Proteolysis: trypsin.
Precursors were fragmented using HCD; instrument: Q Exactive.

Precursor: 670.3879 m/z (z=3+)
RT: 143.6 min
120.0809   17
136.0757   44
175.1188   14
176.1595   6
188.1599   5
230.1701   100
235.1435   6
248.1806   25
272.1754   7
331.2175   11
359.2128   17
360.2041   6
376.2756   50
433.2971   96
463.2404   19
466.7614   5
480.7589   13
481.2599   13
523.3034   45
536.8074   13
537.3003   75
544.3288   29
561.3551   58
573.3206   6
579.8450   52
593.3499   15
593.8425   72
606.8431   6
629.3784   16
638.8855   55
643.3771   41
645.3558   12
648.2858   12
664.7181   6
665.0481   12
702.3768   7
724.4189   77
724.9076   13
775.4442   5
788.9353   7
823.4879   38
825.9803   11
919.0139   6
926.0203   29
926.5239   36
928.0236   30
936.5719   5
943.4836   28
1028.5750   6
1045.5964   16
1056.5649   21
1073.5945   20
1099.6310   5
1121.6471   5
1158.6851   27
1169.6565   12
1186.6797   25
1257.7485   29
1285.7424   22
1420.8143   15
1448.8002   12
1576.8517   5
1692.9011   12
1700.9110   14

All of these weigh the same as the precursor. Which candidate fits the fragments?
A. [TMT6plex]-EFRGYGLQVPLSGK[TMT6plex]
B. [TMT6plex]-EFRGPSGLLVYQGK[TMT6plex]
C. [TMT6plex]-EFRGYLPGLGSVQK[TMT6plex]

B - [TMT6plex]-EFRGPSGLLVYQGK[TMT6plex].

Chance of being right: 99%
Ions assigned: {"230.1701": "intact tag", "433.2971": "y2", "724.4189": "y4", "537.3003": "b8²⁺", "593.8425": "b9²⁺", "561.3551": "y3", "376.2756": "y1", "136.0757": "imm(Y)", "643.3771": "b10²⁺", "823.4879": "y5", "1257.7485": "a10", "544.3288": "y3-NH3", "943.4836": "b7-NH3", "1158.6851": "a9", "1186.6797": "b9", "1285.7424": "b10", "1056.5649": "b8-NH3", "1073.5945": "b8", "120.0809": "imm(F)", "359.2128": "b1", "1045.5964": "a8", "1420.8143": "a11", "481.2599": "b7²⁺ isotope", "724.9076": "b11²⁺", "480.7589": "b7²⁺", "665.0481": "parent-NH3³⁺ isotope", "645.3558": "b3-NH3", "1169.6565": "b9-NH3", "1448.8002": "b11", "825.9803": "y13²⁺", "331.2175": "a1", "702.3768": "b4-NH3", "788.9353": "b12²⁺", "664.7181": "parent-NH3³⁺", "360.2041": "b4²⁺", "936.5719": "y6"}